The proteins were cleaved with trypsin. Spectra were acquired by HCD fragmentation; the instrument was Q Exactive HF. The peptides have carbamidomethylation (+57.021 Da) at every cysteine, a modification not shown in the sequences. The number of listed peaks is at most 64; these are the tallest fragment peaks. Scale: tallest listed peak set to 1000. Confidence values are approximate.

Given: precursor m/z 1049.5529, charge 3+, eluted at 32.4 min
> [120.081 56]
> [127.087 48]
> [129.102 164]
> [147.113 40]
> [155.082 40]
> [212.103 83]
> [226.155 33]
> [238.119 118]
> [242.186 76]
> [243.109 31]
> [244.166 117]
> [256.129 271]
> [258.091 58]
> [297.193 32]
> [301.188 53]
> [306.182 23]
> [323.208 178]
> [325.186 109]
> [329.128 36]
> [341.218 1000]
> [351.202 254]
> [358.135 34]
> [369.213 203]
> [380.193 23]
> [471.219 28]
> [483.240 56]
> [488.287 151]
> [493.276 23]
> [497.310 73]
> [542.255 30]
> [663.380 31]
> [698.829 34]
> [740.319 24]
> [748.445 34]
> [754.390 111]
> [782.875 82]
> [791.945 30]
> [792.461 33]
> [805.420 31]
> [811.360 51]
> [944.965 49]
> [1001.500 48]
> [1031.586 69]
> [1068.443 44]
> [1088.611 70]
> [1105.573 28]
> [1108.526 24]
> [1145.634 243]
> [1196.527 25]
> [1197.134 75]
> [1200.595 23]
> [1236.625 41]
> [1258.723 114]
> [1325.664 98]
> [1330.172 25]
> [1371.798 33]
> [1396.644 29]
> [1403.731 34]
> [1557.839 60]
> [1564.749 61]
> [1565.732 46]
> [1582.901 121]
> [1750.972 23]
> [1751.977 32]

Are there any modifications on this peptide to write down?
No, there is none to report.

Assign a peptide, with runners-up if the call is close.
GPTIKPCPPCKCPAPNLLGGPSVFIFPPK
Chance of being right: 99%

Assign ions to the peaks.
147.11 (y1 +K), 244.17 (y2 +P), 341.22 (y3 +P), 488.29 (y4 +F), 301.19 (y5^2+ +I), 748.45 (y6 +F), 1031.59 (y9 +PSV), 1088.61 (y10 +G), 1145.63 (y11 +G), 1258.72 (y12 +L), 1371.80 (y13 +L), 1582.90 (y15 +PN), 791.95 (y15^2+), 1750.97 (y17 +PA), 1197.13 (y22^2+), 1325.66 (y24^2+ +PC), 155.08 (b2 +GP), 256.13 (b3 +T), 369.21 (b4 +I), 497.31 (b5 +K), 754.39 (b7 +PC), 1108.53 (b10 +PPC), 1236.63 (b11 +K), 1396.64 (b12 +C), 698.83 (b12^2+), 1564.75 (b14 +PA), 782.88 (b14^2+), 944.97 (b17^2+ +PNL), 1001.50 (b18^2+ +L), 1330.17 (b25^2+), 1403.73 (b26^2+ +F), 129.10 (y1-H2O), 226.16 (y2-H2O), 323.21 (y3-H2O), 238.12 (b3-H2O), 351.20 (b4-H2O), 127.09 (a2), 212.10 (internal PN), 242.19 (internal IK), 258.09 (internal PC), 325.19 (internal PNL), 329.13 (internal CPA), 380.19 (internal PAPN), 483.24 (internal KPCP), 493.28 (internal PAPNL), 740.32 (internal PCPPCK), 120.08 (Imm-F), 1751.98 (y17 M+1)

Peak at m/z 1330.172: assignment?
The signal at m/z 1330.172 is annotated b25^2+: the first 25 residues (GPTIKPCPPCKCPAPNLLGGPSVFI), charge 2+.

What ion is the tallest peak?
The signal at m/z 341.218 is annotated y3: the last 3 residues (PPK), charge 1+.